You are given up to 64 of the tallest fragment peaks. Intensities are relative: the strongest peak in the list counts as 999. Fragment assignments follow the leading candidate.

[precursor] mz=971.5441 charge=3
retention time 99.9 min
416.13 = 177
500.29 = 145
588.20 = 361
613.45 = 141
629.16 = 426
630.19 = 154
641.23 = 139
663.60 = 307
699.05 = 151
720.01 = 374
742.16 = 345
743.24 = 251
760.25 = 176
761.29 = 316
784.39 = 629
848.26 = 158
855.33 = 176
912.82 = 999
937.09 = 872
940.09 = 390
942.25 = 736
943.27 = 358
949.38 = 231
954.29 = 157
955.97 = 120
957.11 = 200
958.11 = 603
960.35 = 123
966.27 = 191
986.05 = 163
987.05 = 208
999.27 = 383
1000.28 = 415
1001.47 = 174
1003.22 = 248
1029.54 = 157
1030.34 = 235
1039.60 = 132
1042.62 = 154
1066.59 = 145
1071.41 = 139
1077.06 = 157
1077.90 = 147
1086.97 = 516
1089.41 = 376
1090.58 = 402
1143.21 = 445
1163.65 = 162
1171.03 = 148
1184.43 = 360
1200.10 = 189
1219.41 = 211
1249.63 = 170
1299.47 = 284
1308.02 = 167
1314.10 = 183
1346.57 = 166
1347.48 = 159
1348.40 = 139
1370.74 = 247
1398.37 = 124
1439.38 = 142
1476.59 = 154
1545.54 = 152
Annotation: {"416.13": "y3", "629.16": "y5", "742.16": "y6", "855.33": "y7", "942.25": "y8", "1089.41": "y9", "1346.57": "y11", "957.11": "y16^2", "1042.62": "y18^2", "588.20": "b3", "999.27": "b7", "500.29": "b7^2", "663.60": "b10^2", "720.01": "b11^2", "784.39": "b12^2", "848.26": "b13^2", "912.82": "b14^2", "986.05": "b15^2", "1029.54": "b16^2", "1071.41": "y9-H2O", "699.05": "b4-NH3", "1077.06": "b17-H2O^2", "630.19": "y5 iso1", "943.27": "y8 iso1", "1347.48": "y11 iso1"}
Hits: {"[TMT6plex]-RSDQLGLPQTLQQEFSLINVQIR": "99%"}
Modifications: a TMT 6/10/11-plex tag on the N-terminus; Calculated mass: 2911.6082 Da; Bonds covered: 13 of 22; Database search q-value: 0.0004; Neutral mass: 2911.610 Da

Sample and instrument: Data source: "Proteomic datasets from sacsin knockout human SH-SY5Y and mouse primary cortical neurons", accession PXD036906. Organism(s): Mus musculus. For digestion, trypsin was used. The method of fragmentation was CID. Expect fragment mass errors of up to 0.5 m/z.